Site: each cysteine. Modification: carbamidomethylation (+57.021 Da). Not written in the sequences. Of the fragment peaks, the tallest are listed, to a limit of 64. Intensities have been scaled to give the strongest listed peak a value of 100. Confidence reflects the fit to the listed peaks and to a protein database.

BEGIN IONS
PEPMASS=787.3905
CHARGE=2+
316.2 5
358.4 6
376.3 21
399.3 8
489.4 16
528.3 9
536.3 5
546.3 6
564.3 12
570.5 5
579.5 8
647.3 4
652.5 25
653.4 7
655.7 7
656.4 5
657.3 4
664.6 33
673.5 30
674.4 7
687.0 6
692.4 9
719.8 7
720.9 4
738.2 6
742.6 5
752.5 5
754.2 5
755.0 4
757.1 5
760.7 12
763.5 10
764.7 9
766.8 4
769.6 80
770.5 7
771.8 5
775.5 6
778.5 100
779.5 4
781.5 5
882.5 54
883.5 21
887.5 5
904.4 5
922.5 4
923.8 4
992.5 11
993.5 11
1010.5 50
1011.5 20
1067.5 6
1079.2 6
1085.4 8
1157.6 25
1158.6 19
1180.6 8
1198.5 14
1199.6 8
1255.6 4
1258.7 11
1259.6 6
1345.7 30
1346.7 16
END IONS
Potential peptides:
#1 VESTFQTEYIGTAK (99%)
Calculated monoisotopic mass: 1572.7672 Da
Mass error: -0.4 ppm
Share of listed intensity explained: 72%
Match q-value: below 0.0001
Observed mass: 1572.766 Da
Labelled peaks:
376.3: y4
489.4: y5
652.5: y6
781.5: y7
882.5: y8
1010.5: y9
1157.6: y10
579.5: y10^2
1258.7: y11
1345.7: y12
673.5: y12^2
316.2: b3
564.3: b5
692.4: b6
922.5: b8
1085.4: b9
1198.5: b10
1255.6: b11
763.5: y7-H2O
992.5: y9-H2O
664.6: y12-H2O^2
399.3: b4-H2O
546.3: b5-H2O
775.5: b7-H2O
904.4: b8-H2O
1067.5: b9-H2O
1180.6: b10-H2O
536.3: a5
778.5: precursor-H2O^2
653.4: y6 iso1
883.5: y8 iso1
1011.5: y9 iso1
1158.6: y10 iso1
1199.6: b10 iso1
1259.6: y11 iso1
1346.7: y12 iso1

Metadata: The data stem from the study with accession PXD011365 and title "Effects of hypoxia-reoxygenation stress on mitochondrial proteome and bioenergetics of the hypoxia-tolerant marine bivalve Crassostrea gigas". Sampled organism(s): Magallana gigas. Recorded for this sample: material: gill mitochondria; extract: phosphoprotein-enriched mitochondrial proteins. Digestion: trypsin. Expect fragment mass errors of up to 0.5 m/z.